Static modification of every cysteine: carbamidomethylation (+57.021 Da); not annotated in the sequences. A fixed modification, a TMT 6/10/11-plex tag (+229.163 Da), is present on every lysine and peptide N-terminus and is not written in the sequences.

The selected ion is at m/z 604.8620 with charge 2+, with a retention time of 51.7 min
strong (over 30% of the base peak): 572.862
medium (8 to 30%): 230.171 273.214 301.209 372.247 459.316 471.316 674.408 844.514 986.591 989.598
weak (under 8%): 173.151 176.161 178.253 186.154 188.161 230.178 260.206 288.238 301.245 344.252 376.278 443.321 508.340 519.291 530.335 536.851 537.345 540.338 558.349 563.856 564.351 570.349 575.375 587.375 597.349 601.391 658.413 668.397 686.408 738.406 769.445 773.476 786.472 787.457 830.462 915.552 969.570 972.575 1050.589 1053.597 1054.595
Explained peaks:
- whole tag, 230.171
- a1, 273.214
- b1, 301.209
- a2, 344.252
- b2, 372.247
- y1, 376.278
- a3, 443.321
- y2-CH4SO, 459.316
- b3, 471.316
- b4-H2O, 540.338
- b4, 558.349
- parent-CH4SO++, 572.862
- y3-CH4SO, 587.375
- a5, 658.413
- b5-H2O, 668.397
- y4-CH4SO, 674.408
- b5, 686.408
- y4, 738.406
- b6-CH4SO, 769.445
- y5-CH4SO, 773.476
- y6-CH4SO, 844.514
Proposed peptide: AAVSQM(+15.99)K
Chance of being right: 0.99
Modifications: oxidation on M6
Chemical formula: C46[13C]8H95N11[15N]2O15S
Theoretical neutral mass: 1207.7000 Da
Matched intensity: 72%
Backbone bonds with an ion: 6 of 6
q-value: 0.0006
Specificity: one end was not made by the enzyme

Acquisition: The material is from Desulfitobacterium hafniense DCB-2. Sample details: strain: DCB-2; material: cells; extract: OFF-Gel peptide fraction; fraction: 12. Enzyme: trypsin. Recorded with HCD fragmentation (instrument: Orbitrap Fusion Lumos).